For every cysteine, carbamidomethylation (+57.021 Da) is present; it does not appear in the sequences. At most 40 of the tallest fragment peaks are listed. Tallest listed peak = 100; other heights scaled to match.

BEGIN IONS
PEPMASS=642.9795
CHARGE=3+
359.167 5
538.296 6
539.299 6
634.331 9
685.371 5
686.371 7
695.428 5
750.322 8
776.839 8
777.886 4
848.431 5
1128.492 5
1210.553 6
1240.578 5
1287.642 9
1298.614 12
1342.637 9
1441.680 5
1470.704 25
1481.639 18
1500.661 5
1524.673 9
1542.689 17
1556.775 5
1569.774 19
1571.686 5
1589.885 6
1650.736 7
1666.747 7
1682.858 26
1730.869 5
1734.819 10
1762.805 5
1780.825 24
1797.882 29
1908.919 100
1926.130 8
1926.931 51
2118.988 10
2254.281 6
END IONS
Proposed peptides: unassigned

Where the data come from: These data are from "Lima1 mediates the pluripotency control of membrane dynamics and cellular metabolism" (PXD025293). Sample organism: Mus musculus. The sample: treatment: proximity-dependent biotinylation of Lima1 interactors; extract: anti-biotin antibody enrichment of biotinylated peptides. Cleaved with trypsin. Instrument: timsTOF Pro. Fragments with a clear isotope pattern were recalculated as singly charged ions.